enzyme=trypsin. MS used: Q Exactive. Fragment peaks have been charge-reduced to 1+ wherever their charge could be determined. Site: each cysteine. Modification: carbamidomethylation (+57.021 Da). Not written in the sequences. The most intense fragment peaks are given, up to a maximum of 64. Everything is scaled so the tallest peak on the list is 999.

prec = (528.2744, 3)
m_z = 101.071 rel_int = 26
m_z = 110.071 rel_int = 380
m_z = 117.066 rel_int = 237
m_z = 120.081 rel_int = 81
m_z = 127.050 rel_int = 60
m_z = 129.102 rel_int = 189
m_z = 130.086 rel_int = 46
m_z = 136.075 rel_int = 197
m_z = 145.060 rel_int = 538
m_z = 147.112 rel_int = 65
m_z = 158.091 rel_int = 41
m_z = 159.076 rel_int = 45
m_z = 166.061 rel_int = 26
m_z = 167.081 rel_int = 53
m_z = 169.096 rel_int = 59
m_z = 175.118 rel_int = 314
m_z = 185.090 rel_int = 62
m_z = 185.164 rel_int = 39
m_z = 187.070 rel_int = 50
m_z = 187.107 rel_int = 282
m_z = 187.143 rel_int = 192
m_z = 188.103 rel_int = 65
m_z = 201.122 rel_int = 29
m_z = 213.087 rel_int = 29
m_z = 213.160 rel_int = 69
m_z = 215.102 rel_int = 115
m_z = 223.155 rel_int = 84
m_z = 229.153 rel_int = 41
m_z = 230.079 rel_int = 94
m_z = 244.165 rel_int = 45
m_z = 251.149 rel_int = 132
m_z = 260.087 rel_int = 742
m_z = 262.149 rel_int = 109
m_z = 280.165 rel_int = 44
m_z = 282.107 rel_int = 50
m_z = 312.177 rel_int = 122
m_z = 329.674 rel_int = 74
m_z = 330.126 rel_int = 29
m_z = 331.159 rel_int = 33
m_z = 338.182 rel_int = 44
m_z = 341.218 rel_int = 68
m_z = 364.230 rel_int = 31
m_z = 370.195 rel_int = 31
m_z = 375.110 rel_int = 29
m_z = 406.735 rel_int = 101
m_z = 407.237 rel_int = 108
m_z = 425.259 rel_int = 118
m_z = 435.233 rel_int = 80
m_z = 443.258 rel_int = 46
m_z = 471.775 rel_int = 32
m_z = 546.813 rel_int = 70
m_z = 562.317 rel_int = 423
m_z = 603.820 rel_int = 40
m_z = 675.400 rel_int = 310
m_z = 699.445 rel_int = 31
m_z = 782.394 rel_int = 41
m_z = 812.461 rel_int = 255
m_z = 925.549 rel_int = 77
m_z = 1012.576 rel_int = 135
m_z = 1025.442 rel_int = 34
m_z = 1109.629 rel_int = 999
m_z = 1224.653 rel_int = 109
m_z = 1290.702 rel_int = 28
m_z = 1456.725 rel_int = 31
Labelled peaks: {"175.118": "y1+", "312.177": "y2+", "425.259": "y3+", "562.317": "y4+", "675.400": "y5+", "812.461": "y6+", "406.735": "y6++", "925.549": "y7+", "1012.576": "y8+", "1109.629": "y9+", "1224.653": "y10+", "145.060": "b2+", "260.087": "b3+", "158.091": "y1-NH3+", "603.820": "y10-H2O++", "127.050": "b2-H2O+", "117.066": "a2+", "167.081": "internal PS-H2O", "185.090": "internal PS", "187.107": "internal DV-CO", "201.122": "internal SL", "213.087": "internal DP", "215.102": "internal DV", "223.155": "internal LH-CO", "251.149": "internal LH", "330.126": "internal DVD", "338.182": "internal SLH", "364.230": "internal LHI", "435.233": "internal PSLH", "110.071": "Imm-H"}
Best hit: SGDVDPSLHIHLHR - 99%
Mods: none | Calculated mass: 1581.8012 Da | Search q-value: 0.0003 | Observed mass: 1581.801 Da | Order taken from the database: S1-G2